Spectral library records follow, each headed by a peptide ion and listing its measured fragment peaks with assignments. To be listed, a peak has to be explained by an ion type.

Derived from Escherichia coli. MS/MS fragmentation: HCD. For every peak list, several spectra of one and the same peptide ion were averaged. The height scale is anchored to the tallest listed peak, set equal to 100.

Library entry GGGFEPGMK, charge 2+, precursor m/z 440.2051
102.055 3 E immonium
115.050 23 b2+
120.081 65 F immonium
129.102 24 y1-H2O+
130.086 8 y1-NH3+
147.113 17 y1+
155.081 8 internal PG
172.072 9 b3+
177.102 40 internal GF-CO
205.097 13 internal GF
249.123 8 internal FE-CO
277.118 9 internal FE
278.153 9 y2+
286.122 7 internal PGM
335.175 11 y3+
354.673 5 y6++
414.218 4 y4-H2O+
432.228 100 y4+
543.260 32 y5-H2O+
561.270 23 y5+
708.339 11 y6+
765.359 15 y7+
How sure: 0.99

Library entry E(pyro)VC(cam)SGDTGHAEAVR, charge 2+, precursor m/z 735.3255
110.072 48 H immonium
133.043 100 C(cam) immonium
158.093 11 y1-NH3+
175.119 74 y1+
183.113 26 a2+
211.108 18 b2+
274.187 18 y2+
345.224 52 y3+
371.139 75 b3+
420.119 22 internal C(cam)SGD
420.720 36 y8++
474.268 40 y4+
478.234 12 y9++
497.181 12 b5-H2O+
506.744 19 y10++
545.305 86 y5+
550.260 24 y11++
621.271 10 y12-H2O++
630.278 31 y12++
682.363 45 y6+
726.319 20 prec-H2O++
739.385 76 y7+
840.432 66 y8+
897.352 14 a9+
925.348 20 b9+
955.458 28 y9+
1012.482 55 y10+
1099.512 54 y11+
1125.431 14 b11+
How sure: 0.99

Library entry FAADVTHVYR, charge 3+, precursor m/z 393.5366
110.073 13 H immonium
120.082 100 F immonium
136.077 9 Y immonium
175.120 13 y1+
191.119 14 a2+
219.114 5 b2+
258.110 7 internal AAD
287.660 9 y4++
437.254 8 y3+
445.232 7 y7++
480.754 8 y8++
574.312 12 y4+
675.362 16 y5+
889.457 6 y7+
How sure: 0.99

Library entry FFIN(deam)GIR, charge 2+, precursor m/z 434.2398
86.097 40 L/I immonium
120.081 100 F immonium
143.118 2 internal GI-CO
158.092 2 y1-NH3+
171.113 1 internal GI
175.119 10 y1+
267.149 38 a2+
271.177 1 y2-NH3+
295.144 9 b2+
328.198 2 y3-NH3+
345.224 25 y3+
442.240 1 y4-H2O+
443.225 5 y4-NH3+
460.252 27 y4+
556.310 2 y5-NH3+
573.336 35 y5+
720.404 7 y6+
How sure: 0.99